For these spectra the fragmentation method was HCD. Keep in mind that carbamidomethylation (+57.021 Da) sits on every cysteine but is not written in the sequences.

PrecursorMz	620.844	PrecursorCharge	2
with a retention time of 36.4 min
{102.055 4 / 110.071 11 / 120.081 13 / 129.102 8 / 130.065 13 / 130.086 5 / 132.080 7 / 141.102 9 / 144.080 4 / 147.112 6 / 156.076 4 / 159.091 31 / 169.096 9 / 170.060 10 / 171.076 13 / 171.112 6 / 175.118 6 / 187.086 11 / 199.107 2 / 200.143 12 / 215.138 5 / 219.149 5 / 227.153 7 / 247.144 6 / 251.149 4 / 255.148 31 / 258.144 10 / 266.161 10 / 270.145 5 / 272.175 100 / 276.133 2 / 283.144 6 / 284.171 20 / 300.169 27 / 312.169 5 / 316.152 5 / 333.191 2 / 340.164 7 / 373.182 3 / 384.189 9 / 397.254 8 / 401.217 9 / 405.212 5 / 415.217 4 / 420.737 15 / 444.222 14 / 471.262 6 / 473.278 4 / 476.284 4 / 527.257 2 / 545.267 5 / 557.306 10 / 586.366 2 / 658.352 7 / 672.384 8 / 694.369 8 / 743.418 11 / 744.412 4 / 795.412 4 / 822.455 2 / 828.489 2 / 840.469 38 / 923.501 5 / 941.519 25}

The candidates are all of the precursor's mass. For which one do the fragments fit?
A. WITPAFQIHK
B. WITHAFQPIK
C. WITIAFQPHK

The answer is A. Matches among the b and y ions: 11 for A, 7 for B and 8 for C.

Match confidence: confident
Annotation: 110.071 (imm H), 120.081 (imm F), 129.102 (y1-H2O), 130.086 (y1-NH3), 141.102 (int. PA-CO), 147.112 (y1), 159.091 (imm W), 169.096 (int. PA), 171.112 (int. TP-CO), 199.107 (int. TP), 215.138 (int. IT), 251.149 (int. IH), 266.161 (y2-H2O), 270.145 (int. TPA), 272.175 (a2), 276.133 (int. FQ), 284.171 (y2), 300.169 (b2), 397.254 (y3), 401.217 (b3), 420.737 (y7^2+), 444.222 (int. PAFQ), 471.262 (y8^2+), 557.306 (int. PAFQI), 672.384 (y5), 694.369 (int. PAFQIH), 743.418 (y6), 840.469 (y7), 923.501 (y8-H2O), 941.519 (y8)